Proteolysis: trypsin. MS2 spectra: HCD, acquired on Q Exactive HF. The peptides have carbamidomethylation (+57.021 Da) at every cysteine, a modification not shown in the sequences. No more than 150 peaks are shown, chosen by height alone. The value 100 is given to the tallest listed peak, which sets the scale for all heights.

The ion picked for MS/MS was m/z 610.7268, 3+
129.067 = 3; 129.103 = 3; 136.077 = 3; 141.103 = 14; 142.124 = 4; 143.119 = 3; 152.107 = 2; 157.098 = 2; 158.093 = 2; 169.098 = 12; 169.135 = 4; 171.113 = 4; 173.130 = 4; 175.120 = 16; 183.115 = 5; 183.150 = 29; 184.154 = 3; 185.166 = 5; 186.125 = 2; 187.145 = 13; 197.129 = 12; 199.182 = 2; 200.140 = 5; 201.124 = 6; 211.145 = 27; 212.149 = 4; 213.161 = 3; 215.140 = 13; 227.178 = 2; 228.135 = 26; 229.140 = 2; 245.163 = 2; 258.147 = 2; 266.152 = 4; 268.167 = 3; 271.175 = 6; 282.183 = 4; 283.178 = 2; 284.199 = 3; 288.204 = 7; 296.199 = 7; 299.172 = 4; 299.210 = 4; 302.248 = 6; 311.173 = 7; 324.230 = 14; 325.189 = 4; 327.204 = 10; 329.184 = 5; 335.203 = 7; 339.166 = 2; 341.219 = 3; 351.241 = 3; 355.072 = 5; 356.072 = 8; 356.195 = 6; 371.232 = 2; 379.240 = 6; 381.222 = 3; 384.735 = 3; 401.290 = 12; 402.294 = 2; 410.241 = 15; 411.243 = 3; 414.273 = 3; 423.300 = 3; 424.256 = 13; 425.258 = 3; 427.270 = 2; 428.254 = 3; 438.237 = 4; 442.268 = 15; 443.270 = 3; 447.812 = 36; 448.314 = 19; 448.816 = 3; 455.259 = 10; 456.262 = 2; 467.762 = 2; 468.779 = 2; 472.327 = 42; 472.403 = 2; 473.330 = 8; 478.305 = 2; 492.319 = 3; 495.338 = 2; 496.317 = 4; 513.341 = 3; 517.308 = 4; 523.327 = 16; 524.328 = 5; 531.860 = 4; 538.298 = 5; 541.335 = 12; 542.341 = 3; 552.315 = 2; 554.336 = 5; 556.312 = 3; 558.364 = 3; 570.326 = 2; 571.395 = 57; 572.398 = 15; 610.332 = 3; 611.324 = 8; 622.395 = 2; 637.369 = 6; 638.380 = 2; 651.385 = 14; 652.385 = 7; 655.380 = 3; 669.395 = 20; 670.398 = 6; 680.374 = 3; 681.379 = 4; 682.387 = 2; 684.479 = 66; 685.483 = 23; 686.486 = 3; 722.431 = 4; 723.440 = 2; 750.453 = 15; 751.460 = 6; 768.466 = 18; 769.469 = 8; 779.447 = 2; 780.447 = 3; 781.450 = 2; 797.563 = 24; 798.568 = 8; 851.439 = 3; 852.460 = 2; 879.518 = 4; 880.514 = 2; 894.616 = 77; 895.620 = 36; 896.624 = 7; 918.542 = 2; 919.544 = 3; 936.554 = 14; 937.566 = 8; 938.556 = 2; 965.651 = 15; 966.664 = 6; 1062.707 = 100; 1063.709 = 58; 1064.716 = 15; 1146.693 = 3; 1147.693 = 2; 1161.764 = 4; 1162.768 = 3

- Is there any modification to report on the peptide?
  No, nothing to report.

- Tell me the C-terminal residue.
  It is arginine (R).

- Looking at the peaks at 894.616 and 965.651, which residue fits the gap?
  With a residue mass of 71.037, alanine (A) matches the gap of 71.035.

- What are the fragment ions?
  175.12  y1 +R
288.20  y2 +L
401.29  y3 +L
472.33  y4 +A
571.40  y5 +V
684.48  y6 +L
797.56  y7 +L
894.62  y8 +P
447.81  y8^2+
965.65  y9 +A
1062.71  y10 +P
531.86  y10^2+
215.14  b2 +LT
371.23  b4 +VG
442.27  b5 +A
541.34  b6 +V
669.40  b7 +Q
768.47  b8 +V
936.55  b10 +PA
1146.69  b12 +PL
158.09  y1-17
271.18  y2-17
197.13  b2-18
296.20  b3-18
424.26  b5-18
523.33  b6-18
651.39  b7-18
750.45  b8-18
918.54  b10-18
187.15  a2
414.27  a5
513.34  a6
129.07  int. GA
129.10  int. VG-28
141.10  int. PA-28
143.12  int. AV-28
157.10  int. VG
169.10  int. PA
171.11  int. AV
173.13  int. TV-28
183.12  int. TV-18
183.15  int. PL-28
185.17  int. LV-28
199.18  int. LL-28
200.14  int. VQ-28
201.12  int. TV
211.15  int. PL
213.16  int. LV
227.18  int. LL
228.14  int. VQ
258.15  int. TVG
266.15  int. PAP
268.17  int. VPA
282.18  int. APL
284.20  int. LVA
299.17  int. AVQ
324.23  int. PLL
325.19  int. QVP
327.20  int. VQV
329.18  int. TVGA
356.20  int. GAVQ
423.30  int. PLLV
492.32  int. PAPLL
184.15  int. PL-28 M+1
212.15  int. PL M+1
229.14  int. VQ M+1
402.29  y3 M+1
425.26  b5-18 M+1
443.27  b5 M+1
448.31  y8^2+ M+1
448.82  y8^2+ M+2
473.33  y4 M+1
524.33  b6-18 M+1
542.34  b6 M+1
572.40  y5 M+1
652.39  b7-18 M+1
670.40  b7 M+1
685.48  y6 M+1
686.49  y6 M+2
751.46  b8-18 M+1
769.47  b8 M+1
798.57  y7 M+1
895.62  y8 M+1
896.62  y8 M+2
1063.71  y10 M+1
1064.72  y10 M+2
1147.69  b12 M+1

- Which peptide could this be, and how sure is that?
  LTVGAVQVPAPLLVALLR [99%]

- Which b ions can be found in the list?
  b2, b4, b5, b6, b7, b8, b10 and b12.

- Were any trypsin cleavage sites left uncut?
  None.

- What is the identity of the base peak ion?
  The peak at m/z 1062.707 is y10: the last 10 residues (PAPLLVALLR), charge 1+.

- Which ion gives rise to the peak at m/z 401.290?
  The m/z 401.290 peak is y3, meaning the last 3 residues (LLR), charge 1+.